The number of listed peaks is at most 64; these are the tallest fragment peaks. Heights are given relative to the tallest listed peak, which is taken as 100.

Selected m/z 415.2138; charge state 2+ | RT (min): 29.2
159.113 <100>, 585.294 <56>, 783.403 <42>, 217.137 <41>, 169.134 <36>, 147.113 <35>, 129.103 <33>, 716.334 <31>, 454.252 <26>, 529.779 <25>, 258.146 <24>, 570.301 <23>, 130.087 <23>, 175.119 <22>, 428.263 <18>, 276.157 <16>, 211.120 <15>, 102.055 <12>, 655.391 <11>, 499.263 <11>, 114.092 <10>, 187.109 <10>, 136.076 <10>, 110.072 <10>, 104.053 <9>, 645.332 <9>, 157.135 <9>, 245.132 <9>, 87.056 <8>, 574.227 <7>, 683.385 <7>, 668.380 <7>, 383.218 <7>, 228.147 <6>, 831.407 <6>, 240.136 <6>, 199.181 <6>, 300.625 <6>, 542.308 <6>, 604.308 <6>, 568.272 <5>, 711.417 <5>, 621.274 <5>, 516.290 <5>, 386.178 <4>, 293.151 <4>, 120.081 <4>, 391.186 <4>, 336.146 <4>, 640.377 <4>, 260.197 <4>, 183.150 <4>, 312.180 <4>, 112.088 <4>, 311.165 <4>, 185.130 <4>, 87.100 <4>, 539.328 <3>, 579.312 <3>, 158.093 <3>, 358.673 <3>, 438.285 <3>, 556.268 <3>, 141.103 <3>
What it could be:
  IMMAAHR: 99%
Molecular formula: C34H60N12O8S2 | Precursor error: +3.9 ppm | Protein match: Oligomycin sensitivity conferral protein (733114, Q1HPX3) | Location: 126-132 | Protein's organism: Bombyx mori | Order not shown by the fragments: none
Ion assignments:
104.053	immonium M
110.072	immonium H
112.088	immonium R-NH3
158.093	y1-NH3
175.119	y1
217.137	a2
245.132	b2
293.151	y5²⁺
312.180	y2
358.673	y6²⁺
383.218	y3
454.252	y4
568.272	y5-NH3
585.294	y5
716.334	y6
Probable co-eluting peptide: SVARPITEDEK (3+), giving y1 147.113, b2 187.109, b3 258.146, y2 276.157, y3 391.186, y5 621.274, y7 831.407

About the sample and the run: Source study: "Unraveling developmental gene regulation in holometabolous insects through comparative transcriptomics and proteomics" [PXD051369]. The material is from Bombyx mori. The sample: material: whole animal; time: pupa, day 3 post-pupation; stage: pupa. Proteins were subjected to digestion with trypsin. Instrument: Orbitrap Exploris 480 (fragmentation by HCD).